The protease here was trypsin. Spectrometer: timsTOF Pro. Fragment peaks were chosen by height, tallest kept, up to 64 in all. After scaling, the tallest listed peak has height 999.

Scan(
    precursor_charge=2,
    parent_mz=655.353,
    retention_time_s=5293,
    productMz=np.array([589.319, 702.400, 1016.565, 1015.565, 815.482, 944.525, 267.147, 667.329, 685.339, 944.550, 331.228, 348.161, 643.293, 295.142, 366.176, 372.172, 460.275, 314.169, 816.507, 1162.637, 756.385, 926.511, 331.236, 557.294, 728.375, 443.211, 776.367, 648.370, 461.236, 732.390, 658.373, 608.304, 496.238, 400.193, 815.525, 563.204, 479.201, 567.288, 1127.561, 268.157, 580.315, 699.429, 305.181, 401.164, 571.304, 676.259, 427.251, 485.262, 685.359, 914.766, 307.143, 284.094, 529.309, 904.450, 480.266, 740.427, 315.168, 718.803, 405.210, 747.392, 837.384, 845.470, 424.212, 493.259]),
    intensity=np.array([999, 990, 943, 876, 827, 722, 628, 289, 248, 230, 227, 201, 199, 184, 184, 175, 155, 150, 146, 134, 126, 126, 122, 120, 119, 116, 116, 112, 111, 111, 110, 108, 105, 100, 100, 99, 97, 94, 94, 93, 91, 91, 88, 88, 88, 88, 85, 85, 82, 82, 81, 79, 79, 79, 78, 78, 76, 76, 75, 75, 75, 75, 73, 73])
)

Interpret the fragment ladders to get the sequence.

The precursor has m/z 655.353 and charge 2+, which gives a neutral mass of 1308.691 Da.

y series read C-terminus first; origin at water plus a proton (19.018):
y? 331.236: +312.218 = possibly R + R
y? 460.275: +129.039 = E
y? 589.319: +129.044 = E
y? 702.400: +113.081 = L/I
y? 815.482: +113.082 = L/I
y? 944.525: +129.043 = E
y? 1015.565: +71.040 = A
y? 1162.637: +147.072 = F
The gap from the last y ion to the whole peptide (MH+) is 147.06, which corresponds to F

b fragments, read from the N-terminus, starting with one proton (1.007):
b2 295.142: +294.135 = possibly F + F
b3 366.176: +71.034 = A
b5 608.304: +242.128 = possibly E + L/I, or K + N

The steps fix FFAELLEE<gap 312.218>, where a mass stands for residues that they leave open. Read L as L or I.

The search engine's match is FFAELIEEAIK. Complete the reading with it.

312.218: AIK, 312.216 by calculation
Its calculated mass is 1308.697 Da, and the precursor gives 1308.691.

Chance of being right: 99%
Fragment ions: a2 267.147, b2 295.142, internal AEL 314.169, y3 331.236, b3 366.176, internal IEE 372.172, internal AELI 427.251, internal IEEA 443.211, y4 460.275, internal FAEL 461.236, y5-18 571.304, y5 589.319, b5 608.304, y6 702.400, y7 815.482, y8-18 926.511, y8 944.525, y9 1015.565, y9 13C 1016.565, y10 1162.637